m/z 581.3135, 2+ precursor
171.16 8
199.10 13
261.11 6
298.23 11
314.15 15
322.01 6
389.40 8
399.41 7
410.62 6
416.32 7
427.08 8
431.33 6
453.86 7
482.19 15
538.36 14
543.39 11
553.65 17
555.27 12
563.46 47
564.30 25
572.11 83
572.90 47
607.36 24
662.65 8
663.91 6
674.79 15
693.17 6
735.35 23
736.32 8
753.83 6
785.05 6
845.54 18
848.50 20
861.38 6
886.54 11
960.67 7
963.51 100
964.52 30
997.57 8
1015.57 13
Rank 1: VVDLQAM[+15.9949]LEK
Match probability: 99%
Modifications: oxidation on M7
Calculated monoisotopic mass: 1160.6111 Da
Error: +1.1 ppm
Share of listed intensity explained: 59%
Backbone bonds with an ion: 7 of 9
Taxon: Homo sapiens
Neutral mass: 1160.612 Da
Peak annotations: 171.16 -> a2, 199.10 -> b2, 314.15 -> b3, 389.40 -> y3, 399.41 -> a4, 482.19 -> y8++, 538.36 -> b5-NH3, 555.27 -> b5, 572.11 -> precursor-H2O++, 607.36 -> y5, 735.35 -> y6, 736.32 -> y6 13C, 848.50 -> y7, 886.54 -> b8, 963.51 -> y8, 964.52 -> y8 13C, 997.57 -> b9-H2O, 1015.57 -> b9

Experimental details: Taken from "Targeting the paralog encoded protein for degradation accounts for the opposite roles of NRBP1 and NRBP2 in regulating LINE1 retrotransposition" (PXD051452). The analysed material came from Homo sapiens. CHAPS lysis, anti-NRBP1/2 or IgG immunoprecipitation on Protein G Dynabeads, 4–12% Bis-Tris gel, in-gel trypsin digestion; nanoLC C18 on LTQ Orbitrap XL (TOP5) or Orbitrap Elite (TOP25), data-dependent acquisition. Experimental condition: strain: MCF-7; material: cells; extract: immunoprecipitate, in-gel trypsin digest. The protease here was trypsin. Fragment tolerance: 0.5 m/z.